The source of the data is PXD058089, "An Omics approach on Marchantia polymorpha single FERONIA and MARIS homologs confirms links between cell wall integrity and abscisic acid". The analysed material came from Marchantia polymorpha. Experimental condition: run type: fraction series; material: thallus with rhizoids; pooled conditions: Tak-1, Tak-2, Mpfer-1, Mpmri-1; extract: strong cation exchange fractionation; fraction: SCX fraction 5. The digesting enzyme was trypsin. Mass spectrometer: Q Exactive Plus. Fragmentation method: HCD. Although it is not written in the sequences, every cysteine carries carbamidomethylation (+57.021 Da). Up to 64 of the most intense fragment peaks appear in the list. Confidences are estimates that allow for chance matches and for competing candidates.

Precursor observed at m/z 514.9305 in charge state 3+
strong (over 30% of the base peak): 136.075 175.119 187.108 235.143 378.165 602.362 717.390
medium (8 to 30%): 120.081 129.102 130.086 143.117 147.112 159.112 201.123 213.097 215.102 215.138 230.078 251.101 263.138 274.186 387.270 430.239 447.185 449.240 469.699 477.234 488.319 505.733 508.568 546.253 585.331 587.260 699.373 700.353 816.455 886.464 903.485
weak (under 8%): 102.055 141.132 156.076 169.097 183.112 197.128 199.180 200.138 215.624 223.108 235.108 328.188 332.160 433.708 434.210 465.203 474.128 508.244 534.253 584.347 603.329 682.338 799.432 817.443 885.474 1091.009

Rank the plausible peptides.
YVDVYSVDNTLVR
Certainty: near certain, 99%
Runners-up: none in contention

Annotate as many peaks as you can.
136.075 [imm Y]; 717.390 [y6]; 235.143 [a2]; 602.362 [y5]; 378.165 [b3]; 175.119 [y1]; 187.108 [internal SV]; 215.102 [internal VD]; 387.270 [y3]; 263.138 [b2]; 274.186 [y2]; 488.319 [y4]; 477.234 [b4]; 585.331 [y5-NH3]; 449.240 [a4]; 159.112 [internal SV-CO]; 903.485 [y8]; 816.455 [y7]; 886.464 [y8-NH3]; 251.101 [internal YS]; 699.373 [y6-H2O]; 230.078 [internal DN]; 215.138 [internal TL]; 799.432 [y7-NH3]; 169.097 [internal SV-H2O]; 197.128 [internal TL-H2O]; 885.474 [y8-H2O]; 223.108 [internal YS-CO]; 584.347 [y5-H2O]